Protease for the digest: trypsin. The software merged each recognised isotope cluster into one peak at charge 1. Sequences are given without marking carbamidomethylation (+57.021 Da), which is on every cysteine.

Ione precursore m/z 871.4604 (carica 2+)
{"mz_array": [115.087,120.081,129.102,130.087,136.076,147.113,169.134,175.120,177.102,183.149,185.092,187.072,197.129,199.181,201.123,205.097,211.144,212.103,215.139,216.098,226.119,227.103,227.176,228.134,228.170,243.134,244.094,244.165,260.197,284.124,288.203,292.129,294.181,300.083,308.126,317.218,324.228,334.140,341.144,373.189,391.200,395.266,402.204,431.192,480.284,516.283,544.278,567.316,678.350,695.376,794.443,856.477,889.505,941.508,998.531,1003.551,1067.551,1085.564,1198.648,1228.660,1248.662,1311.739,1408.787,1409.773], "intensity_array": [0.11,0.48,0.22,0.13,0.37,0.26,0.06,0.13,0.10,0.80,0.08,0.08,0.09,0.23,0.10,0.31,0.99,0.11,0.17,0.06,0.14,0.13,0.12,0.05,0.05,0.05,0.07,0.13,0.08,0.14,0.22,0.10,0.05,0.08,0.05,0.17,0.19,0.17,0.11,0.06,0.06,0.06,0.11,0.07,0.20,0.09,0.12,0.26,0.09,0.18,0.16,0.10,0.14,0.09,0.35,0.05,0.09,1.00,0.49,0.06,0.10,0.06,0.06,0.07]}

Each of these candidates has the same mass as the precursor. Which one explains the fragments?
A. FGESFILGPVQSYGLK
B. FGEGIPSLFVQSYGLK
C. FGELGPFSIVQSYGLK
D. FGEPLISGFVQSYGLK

The answer is FGEPLISGFVQSYGLK, option D. Matched ions (b and y): 10 for A, 11 for B, 10 for C and 17 for D.

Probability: 0.99
Marked peaks: 120.081 imm F | 129.102 y1-H2O | 130.087 y1-NH3 | 136.076 imm Y | 147.113 y1 | 177.102 a2 | 183.149 int(PL-CO) | 187.072 int(GE) | 199.181 int(LI-CO) | 201.123 int(IS) | 205.097 b2 | 211.144 int(PL) | 216.098 int(QS) | 227.103 int(EP) | 227.176 int(LI) | 228.134 int(VQ) | 260.197 y2 | 284.124 int(GEP) | 292.129 int(SGF) | 308.126 int(SYG) | 317.218 y3 | 324.228 int(PLI) | 334.140 b3 | 391.200 int(SGFV) | 431.192 b4 | 480.284 y4 | 516.283 a5 | 544.278 b5 | 567.316 y5 | 678.350 y6-NH3 | 695.376 y6 | 794.443 y7 | 941.508 y8 | 998.531 y9 | 1067.551 y10-H2O | 1085.564 y10 | 1198.648 y11 | 1311.739 y12 | 1408.787 y13